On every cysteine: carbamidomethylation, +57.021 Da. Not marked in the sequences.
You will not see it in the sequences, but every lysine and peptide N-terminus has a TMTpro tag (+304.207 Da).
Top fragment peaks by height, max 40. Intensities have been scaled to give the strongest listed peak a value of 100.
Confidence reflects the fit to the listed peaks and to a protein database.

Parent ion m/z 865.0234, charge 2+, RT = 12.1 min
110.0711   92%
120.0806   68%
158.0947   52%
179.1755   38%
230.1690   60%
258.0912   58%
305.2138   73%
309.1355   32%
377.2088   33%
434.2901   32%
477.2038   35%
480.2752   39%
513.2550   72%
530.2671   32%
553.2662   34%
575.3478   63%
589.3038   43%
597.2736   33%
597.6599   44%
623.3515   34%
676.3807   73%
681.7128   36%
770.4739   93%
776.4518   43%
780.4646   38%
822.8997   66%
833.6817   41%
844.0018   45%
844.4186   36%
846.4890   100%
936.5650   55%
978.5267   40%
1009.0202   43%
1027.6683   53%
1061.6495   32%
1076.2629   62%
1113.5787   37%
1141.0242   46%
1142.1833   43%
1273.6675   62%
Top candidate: LEEVAITFAK (unlikely, 35%)
Labelled peaks: y4 = 770.47, b3 = 676.38, b5 = 846.49, y1-NH3 = 434.29, immonium F = 120.08, whole tag = 305.21

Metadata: The sample comes from Homo sapiens. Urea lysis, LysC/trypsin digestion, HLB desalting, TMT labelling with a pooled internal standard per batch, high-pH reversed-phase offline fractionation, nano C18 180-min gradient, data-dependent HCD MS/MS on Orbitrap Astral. The sample: run type: fraction series; material: spinal cord tissue; extract: high-pH reversed-phase peptide fraction; fraction: 06. Proteolytic enzyme: trypsin. Measured on Orbitrap Astral (HCD).